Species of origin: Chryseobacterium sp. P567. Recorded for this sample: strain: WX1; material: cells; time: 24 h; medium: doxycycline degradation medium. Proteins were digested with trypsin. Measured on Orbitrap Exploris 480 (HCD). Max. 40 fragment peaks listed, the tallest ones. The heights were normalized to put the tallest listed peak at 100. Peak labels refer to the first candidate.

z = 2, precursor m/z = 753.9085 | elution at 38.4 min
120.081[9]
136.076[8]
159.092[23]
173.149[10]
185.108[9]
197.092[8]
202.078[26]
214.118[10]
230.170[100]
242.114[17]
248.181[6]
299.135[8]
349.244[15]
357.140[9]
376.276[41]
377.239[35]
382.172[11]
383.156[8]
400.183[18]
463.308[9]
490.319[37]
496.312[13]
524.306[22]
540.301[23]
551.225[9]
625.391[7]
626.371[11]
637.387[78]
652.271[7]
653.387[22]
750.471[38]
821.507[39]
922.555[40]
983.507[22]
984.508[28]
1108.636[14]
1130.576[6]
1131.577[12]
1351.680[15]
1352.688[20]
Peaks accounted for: 120.081 is immonium F, 136.076 is immonium Y, 230.170 is tag ion, 349.244 is a1, 376.276 is y1, 377.239 is b1, 463.308 is y2, 496.312 is a2, 524.306 is b2, 626.371 is y3, 983.507 is y6, 1130.576 is y7
Likeliest peptide: [TMT6plex]-FFPMEYSK[TMT6plex] 99%
Modifications: a TMT 6/10/11-plex tag on the N-terminus and a TMT 6/10/11-plex tag on K8 | Molecular formula: C67[13C]8H109N11[15N]2O17S | Precursor error: +2.0 ppm | Explained intensity: 34% | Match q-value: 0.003